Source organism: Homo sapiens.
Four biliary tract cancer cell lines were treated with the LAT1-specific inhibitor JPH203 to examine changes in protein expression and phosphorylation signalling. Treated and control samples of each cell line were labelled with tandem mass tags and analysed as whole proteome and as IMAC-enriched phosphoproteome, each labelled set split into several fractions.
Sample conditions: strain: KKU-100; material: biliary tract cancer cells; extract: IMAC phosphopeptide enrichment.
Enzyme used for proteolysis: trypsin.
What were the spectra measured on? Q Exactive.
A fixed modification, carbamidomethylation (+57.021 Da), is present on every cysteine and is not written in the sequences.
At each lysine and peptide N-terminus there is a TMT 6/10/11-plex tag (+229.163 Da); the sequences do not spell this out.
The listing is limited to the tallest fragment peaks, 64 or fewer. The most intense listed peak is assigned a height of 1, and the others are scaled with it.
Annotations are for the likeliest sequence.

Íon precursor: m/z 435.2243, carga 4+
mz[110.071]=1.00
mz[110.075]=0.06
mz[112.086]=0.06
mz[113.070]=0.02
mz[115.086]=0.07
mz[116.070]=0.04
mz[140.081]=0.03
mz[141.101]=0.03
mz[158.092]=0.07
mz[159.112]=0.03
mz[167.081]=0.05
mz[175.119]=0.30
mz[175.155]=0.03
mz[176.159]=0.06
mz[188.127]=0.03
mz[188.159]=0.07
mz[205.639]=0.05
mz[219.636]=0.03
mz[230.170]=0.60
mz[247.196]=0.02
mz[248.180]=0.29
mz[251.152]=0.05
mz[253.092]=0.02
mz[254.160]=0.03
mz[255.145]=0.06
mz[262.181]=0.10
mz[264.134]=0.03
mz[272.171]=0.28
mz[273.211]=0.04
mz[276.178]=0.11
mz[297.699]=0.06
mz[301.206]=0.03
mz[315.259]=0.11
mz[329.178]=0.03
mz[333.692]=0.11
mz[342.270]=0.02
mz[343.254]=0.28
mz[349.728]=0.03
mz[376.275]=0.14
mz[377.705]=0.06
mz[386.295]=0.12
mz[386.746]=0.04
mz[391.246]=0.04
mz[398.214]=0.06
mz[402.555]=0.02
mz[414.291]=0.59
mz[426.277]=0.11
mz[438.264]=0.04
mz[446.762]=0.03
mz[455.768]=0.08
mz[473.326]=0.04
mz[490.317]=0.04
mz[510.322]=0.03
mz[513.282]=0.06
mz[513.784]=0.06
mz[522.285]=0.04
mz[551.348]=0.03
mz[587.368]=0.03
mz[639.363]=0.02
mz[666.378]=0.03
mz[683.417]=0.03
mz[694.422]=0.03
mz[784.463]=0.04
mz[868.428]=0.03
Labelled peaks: imm. H (110.071), imm. R-NH3 (112.086), y1-NH3+ (158.092), y1+ (175.119), tag ion (230.170), internal-HD (253.092), y2-H2O+ (254.160), y2-NH3+ (255.145), y2+ (272.171), b3++ (276.178), a1+ (315.259), b4++ (333.692), b1+ (343.254), y4-H3PO4++ (349.728), a2+ (386.295), b5++ (398.214), b2+ (414.291), b3+ (551.348), b4+ (666.378)
Best candidate: LAHDEM[Oxidation]KS[Phospho]PR
P(correct): 99%
Mods: oxidation on M6 and phosphorylation on S8
Chemical formula: C65[13C]8H123N18[15N]2O24PS
Theoretical neutral mass: 1736.8687 Da
Precursor error: -0.3 ppm
Cleavages seen: 7 of 9
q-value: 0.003
Protein: Thyroid hormone receptor-associated protein 3 (THRAP3, Q9Y2W1)
Neutral mass: 1736.868 Da
Peptide ends: one end was not made by the enzyme